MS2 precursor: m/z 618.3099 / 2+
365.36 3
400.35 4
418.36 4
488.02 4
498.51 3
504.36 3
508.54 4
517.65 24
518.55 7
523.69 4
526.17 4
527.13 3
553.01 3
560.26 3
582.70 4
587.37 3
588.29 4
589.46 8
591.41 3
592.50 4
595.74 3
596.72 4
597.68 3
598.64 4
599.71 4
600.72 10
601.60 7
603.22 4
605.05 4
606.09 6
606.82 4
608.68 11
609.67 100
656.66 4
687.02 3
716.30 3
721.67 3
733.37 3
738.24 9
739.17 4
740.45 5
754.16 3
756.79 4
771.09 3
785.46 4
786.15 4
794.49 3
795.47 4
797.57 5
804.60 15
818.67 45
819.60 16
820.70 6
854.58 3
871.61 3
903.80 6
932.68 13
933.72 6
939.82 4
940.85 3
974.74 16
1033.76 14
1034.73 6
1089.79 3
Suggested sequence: AMTNPENLFAK
Confidence: near certain
Modified residues: none
Precursor mass error: +2.9 ppm
Matched intensity: 53%
Protein: VOC domain-containing protein (SELMODRAFT_229211, D8R2T9)
Taxon: Selaginella moellendorffii
Precursor neutral mass: 1234.605 Da
Order not shown by the fragments: A1-M2, N7-L8, F9-A10
Ion assignments: y3 (365.36) | b4-18 (400.35) | b4 (418.36) | y9^2 (517.65) | y5 (592.50) | parent-18^2 (609.67) | y6 (721.67) | b7-18 (740.45) | y7 (818.67) | y7+i (819.60) | b8-17 (854.58) | b8 (871.61) | y8 (932.68) | y8+i (933.72) | y9 (1033.76) | y9+i (1034.73) | b10 (1089.79)

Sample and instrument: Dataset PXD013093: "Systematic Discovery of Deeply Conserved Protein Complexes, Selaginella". Source species: Selaginella moellendorffii. The sample: run type: fraction series; material: green tissue; extract: native protein extract, size exclusion chromatography; fraction: SEC fraction 26. Peptides were produced with trypsin as the protease. Analysis was carried out on Orbitrap Fusion Lumos. Fragments were measured at unit resolution, so match them within 0.5 m/z.